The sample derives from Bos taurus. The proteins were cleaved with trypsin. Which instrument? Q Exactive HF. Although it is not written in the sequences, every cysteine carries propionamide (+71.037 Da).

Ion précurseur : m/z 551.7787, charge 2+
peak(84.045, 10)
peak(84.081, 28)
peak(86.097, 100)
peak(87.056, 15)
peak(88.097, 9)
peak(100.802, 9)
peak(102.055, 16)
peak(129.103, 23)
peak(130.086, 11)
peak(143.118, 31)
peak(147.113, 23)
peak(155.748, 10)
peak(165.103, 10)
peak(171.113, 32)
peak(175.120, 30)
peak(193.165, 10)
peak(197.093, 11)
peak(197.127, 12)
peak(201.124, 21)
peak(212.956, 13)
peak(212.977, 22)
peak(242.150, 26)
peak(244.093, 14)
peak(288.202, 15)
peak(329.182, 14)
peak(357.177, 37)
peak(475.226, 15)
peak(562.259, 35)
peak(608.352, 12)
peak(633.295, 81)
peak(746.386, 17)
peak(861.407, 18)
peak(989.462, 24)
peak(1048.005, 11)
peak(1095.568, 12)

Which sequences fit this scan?
LGADIASGNER 0.99

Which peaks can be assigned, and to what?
{"175.120": "y1", "475.226": "y4", "562.259": "y5", "633.295": "y6", "746.386": "y7", "861.407": "y8", "989.462": "y10", "171.113": "b2", "242.150": "b3", "357.177": "b4", "143.118": "a2", "329.182": "a4", "244.093": "internal-NE", "84.045": "imm. E-H2O", "86.097": "imm. L/I", "87.056": "imm. N", "102.055": "imm. E"}